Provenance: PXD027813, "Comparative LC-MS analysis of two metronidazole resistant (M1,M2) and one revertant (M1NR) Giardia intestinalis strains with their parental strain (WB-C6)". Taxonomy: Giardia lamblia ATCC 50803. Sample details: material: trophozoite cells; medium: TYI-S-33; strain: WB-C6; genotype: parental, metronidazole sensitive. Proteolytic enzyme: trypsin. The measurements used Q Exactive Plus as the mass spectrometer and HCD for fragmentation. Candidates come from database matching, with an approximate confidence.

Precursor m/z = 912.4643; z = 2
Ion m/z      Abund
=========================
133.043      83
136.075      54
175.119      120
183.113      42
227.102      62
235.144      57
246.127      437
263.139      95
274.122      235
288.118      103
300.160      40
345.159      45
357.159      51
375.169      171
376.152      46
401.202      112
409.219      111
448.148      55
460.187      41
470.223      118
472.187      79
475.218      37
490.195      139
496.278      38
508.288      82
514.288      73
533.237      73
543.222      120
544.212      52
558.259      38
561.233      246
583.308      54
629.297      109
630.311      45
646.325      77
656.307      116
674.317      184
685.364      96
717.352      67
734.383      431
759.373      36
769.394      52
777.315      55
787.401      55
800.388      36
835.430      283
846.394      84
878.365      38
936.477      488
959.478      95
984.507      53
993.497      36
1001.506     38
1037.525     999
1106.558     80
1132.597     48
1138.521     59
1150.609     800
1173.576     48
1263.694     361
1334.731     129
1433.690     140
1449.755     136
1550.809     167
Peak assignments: {"a1+": 133.043, "immonium Y": 136.075, "y1+": 175.119, "int. PE": 227.102, "int. VY-CO": 235.144, "a2+": 246.127, "int. VY": 263.139, "b2+": 274.122, "int. TDA": 288.118, "b3-H2O+": 357.159, "b3+": 375.169, "int. LTDA": 401.202, "y3+": 409.219, "b4-H2O+": 472.187, "b4+": 490.195, "y4+": 508.288, "a5+": 533.237, "b5-H2O+": 543.222, "b5+": 561.233, "a6+": 646.325, "b6-H2O+": 656.307, "b6+": 674.317, "y6-NH3+": 717.352, "y6+": 734.383, "b7-H2O+": 769.394, "b7+": 787.401, "y7+": 835.430, "y8+": 936.477, "y9+": 1037.525, "y10-H2O+": 1132.597, "y10+": 1150.609, "y11+": 1263.694, "y12+": 1334.731, "y13+": 1449.755, "y14+": 1550.809}
Putative IDs: {"C(+57.02)LTDALLTTTPEVYAR": "99%"}
PTMs: carbamidomethylation on C1
Molecular formula: C79H130N20O27S
Theoretical neutral mass: 1822.9135 Da
Error: +0.3 ppm
Intensity explained: 80%
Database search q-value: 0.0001
Source protein: Alpha-7.1 giardin (GL50803_00103373, E2RTP6)
Neutral mass: 1822.914 Da
Order not shown by the fragments: C1-L2, P11-E12, Y14-A15